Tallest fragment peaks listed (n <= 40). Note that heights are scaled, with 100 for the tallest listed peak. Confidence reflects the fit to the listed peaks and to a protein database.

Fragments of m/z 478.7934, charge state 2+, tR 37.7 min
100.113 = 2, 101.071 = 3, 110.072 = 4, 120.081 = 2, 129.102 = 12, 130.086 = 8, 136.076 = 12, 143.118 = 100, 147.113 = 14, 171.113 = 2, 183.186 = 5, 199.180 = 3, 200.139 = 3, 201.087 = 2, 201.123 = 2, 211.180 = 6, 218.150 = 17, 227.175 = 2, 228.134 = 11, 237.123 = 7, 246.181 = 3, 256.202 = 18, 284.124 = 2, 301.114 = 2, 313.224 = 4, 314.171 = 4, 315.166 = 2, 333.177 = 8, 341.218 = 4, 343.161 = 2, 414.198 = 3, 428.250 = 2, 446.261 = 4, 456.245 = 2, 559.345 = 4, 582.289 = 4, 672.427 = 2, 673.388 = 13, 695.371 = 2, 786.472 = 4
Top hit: (cam)-IIGGLLDAK
Assignment confidence: 0.90
Close rivals: none close
PTMs: carbamidomethylation on the N-terminus
Chemical formula: C43H77N11O13
Monoisotopic mass: 955.5702 Da
Precursor error: +2.1 ppm
Matched intensity: 78%
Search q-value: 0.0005
From protein: Haptoglobin (LOC100067869, F6XWM5)
Position in protein: 122-130
Observed mass: 955.572 Da
Order not fixed by the main ion series: none
Peak labels: a1 at 143.118 | a2 at 256.202 | y2 at 218.150 | y1 at 147.113 | y7 at 673.388 | y1-H2O at 129.102 | IGG internal at 228.134 | y3 at 333.177 | y1-NH3 at 130.086 | y4 at 446.261 | y5 at 559.345 | a3 at 313.224 | y8 at 786.472 | b3 at 341.218 | y2-H2O at 200.139 | LL-CO internal at 199.180 | y3-H2O at 315.166 | LL internal at 227.175 | b1 at 171.113 | y2-NH3 at 201.123 | y4-H2O at 428.250

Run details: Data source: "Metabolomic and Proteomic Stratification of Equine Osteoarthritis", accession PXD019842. The specimen is from Equus caballus. Conditions of this sample: material: synovial fluid; extract: native (no depletion). Proteins were proteolysed with trypsin. Mass spectrometer used: Q Exactive.